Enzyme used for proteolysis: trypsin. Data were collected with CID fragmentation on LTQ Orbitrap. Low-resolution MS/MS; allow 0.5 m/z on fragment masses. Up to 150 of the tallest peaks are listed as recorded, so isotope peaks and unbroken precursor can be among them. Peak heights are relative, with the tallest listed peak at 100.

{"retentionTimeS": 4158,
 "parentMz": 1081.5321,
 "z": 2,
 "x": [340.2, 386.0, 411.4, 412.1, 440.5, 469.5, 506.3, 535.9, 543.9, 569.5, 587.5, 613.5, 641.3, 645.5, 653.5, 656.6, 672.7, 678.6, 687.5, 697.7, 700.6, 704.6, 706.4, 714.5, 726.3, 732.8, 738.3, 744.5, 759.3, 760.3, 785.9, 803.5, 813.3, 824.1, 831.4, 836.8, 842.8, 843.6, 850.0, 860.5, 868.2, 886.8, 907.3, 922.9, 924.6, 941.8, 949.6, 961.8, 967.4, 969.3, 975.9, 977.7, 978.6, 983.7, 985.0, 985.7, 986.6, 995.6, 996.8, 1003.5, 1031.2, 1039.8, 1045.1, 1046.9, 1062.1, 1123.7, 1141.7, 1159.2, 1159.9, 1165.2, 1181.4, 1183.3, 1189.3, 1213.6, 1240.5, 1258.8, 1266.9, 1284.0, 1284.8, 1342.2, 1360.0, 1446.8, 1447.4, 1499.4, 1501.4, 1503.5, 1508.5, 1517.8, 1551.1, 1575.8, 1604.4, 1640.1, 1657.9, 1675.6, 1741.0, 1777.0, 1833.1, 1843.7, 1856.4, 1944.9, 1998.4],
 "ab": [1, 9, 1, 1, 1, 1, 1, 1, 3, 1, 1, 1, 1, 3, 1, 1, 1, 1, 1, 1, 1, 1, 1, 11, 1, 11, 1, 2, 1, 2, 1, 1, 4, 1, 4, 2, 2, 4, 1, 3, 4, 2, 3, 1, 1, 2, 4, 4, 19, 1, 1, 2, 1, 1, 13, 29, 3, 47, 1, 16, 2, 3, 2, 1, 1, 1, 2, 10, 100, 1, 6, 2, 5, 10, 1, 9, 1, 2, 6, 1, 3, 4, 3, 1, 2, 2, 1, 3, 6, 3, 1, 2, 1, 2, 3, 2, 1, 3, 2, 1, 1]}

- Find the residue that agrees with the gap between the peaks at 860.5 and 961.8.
  Between the peaks lies a gap of 101.3, matching threonine (T), for which the residue mass is 101.0.

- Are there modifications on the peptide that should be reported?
  None.

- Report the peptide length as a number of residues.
  Number of residues: 22.

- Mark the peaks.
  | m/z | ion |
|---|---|
| 386.0 | y4 |
| 645.5 | y7 |
| 732.8 | y8 |
| 860.5 | y9 |
| 961.8 | y10 |
| 1159.9 | y12 |
| 1258.8 | y13 |
| 1360.0 | y14 |
| 1446.8 | y15 |
| 1575.8 | y16 |
| 995.6 | y20^2 |
| 1003.5 | b10 |
| 1517.8 | b15 |
| 1777.0 | b18 |
| 714.5 | y8-18 |
| 843.6 | y9-17 |
| 1141.7 | y12-18 |
| 985.7 | b10-18 |
| 1284.8 | b13-18 |
| 986.6 | b10-18 M+1 |

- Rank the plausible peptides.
  ATPGMEESTVPTTQSSATPAAK (good)

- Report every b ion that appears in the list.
  b10, b15 and b18.

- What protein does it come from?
  CaM kinase-like vesicle-associated protein (CAMKV, A0AAA9S4P9), residues 721 to 742.

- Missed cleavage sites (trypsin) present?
  No missed cleavages.